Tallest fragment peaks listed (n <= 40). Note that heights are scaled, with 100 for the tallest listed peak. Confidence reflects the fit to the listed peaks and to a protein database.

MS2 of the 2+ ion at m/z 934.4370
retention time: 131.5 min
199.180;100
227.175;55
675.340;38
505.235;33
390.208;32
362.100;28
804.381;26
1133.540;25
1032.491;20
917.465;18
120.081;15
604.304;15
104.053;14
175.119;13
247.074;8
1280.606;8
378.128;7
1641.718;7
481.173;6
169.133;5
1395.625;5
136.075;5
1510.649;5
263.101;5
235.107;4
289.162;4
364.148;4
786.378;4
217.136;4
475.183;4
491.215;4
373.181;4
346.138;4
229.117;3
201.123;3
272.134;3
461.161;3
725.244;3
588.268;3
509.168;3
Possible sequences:
* LIMDDFTDLEAVDTNR: 0.99
Mods: none
Elemental formula: C79H126N20O30S
Precursor error: -4.0 ppm
Order not shown by the fragments: none
Fragment assignments:
104.053 → imm. M
120.081 → imm. F
175.119 → y1
199.180 → a2
201.123 → internal DL-CO
227.175 → b2
229.117 → internal DL
235.107 → internal DF-CO
247.074 → internal MD
263.101 → internal DF
272.134 → y2-NH3
289.162 → y2
346.138 → internal DFT-H2O
362.100 → internal MDD
364.148 → internal DFT
373.181 → y3-NH3
378.128 → internal DDF
390.208 → y3
475.183 → internal IMDD
505.235 → y4
509.168 → internal MDDF
588.268 → b5
604.304 → y5
675.340 → y6
786.378 → y7-H2O
804.381 → y7
917.465 → y8
1032.491 → y9
1133.540 → y10
1280.606 → y11
1395.625 → y12
1510.649 → y13

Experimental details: For digestion, trypsin was used. MS2 spectra: HCD, acquired on Q Exactive.